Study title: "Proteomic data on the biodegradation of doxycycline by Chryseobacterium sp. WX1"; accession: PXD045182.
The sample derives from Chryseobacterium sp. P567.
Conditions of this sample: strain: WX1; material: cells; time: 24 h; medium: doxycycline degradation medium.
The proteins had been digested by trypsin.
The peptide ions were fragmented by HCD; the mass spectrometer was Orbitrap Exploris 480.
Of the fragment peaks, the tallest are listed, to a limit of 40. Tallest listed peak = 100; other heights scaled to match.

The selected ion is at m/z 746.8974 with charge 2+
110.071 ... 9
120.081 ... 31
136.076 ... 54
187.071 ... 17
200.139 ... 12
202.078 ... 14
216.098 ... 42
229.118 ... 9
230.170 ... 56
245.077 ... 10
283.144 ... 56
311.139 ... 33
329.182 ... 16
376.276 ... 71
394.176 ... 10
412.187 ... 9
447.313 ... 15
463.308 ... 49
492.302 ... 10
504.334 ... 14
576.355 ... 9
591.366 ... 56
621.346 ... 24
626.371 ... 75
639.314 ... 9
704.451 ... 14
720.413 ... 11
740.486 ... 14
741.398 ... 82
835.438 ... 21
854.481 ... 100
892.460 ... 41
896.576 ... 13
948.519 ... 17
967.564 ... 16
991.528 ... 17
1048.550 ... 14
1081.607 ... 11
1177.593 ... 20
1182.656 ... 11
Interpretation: YFTNILDYSK[+229.1629]
How sure: confident
PTMs: a TMT 6/10/11-plex tag on K10
Formula: C68[13C]4H106N13[15N]O20
Theoretical neutral mass: 1491.7812 Da
Error: -0.7 ppm
Share of listed intensity explained: 67%
Cleavages seen: 8 of 9
Order not shown by the fragments: Y1-F2
Marked peaks: 120.081 (immonium F), 136.076 (immonium Y), 216.098 (int. TN), 229.118 (int. LD), 230.170 (intact tag), 283.144 (a2+), 311.139 (b2+), 329.182 (int. TNI), 376.276 (y1+), 394.176 (b3-H2O+), 412.187 (b3+), 463.308 (y2+), 626.371 (y3+), 639.314 (b5+), 741.398 (y4+), 854.481 (y5+), 967.564 (y6+), 1081.607 (y7+), 1182.656 (y8+)